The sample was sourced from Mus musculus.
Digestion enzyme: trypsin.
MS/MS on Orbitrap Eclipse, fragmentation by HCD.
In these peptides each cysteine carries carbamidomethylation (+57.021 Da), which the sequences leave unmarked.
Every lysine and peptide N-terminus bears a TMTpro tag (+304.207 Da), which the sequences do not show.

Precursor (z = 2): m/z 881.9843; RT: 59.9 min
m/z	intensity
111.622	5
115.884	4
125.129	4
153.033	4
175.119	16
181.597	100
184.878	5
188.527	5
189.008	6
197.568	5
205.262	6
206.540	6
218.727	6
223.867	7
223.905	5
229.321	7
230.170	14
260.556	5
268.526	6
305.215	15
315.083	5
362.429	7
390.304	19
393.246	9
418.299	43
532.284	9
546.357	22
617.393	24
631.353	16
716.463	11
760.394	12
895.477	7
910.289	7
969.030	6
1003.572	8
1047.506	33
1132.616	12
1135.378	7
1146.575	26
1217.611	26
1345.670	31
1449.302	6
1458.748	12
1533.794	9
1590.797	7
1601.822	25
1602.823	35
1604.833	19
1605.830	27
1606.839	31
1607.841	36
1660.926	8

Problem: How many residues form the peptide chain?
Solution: The peptide is 14 residues long.

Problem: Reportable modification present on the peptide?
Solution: Modifications to report: none.

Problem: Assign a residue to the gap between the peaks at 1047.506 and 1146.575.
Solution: Between the peaks lies a gap of 99.069, matching valine (V), for which the residue mass is 99.068.

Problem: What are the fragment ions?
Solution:
y1 +R	175.119
y5	532.284
y6 +V	631.353
y7 +E	760.394
y10 +SAE	1047.506
y11 +V	1146.575
y12 +A	1217.611
y13 +Q	1345.670
b1 +L	418.299
b2 +Q	546.357
b3 +A	617.393
b4 +V	716.463
b7 +SAE	1003.572
b8 +E	1132.616
a1	390.304
whole tag	305.215

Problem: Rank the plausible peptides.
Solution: LQAVSAEEVAQTGR
Match confidence: high, 99%
Not ruled out: none

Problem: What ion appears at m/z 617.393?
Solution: m/z 617.393 is assigned as b3, that is, the first 3 residues (LQA), charge 1+.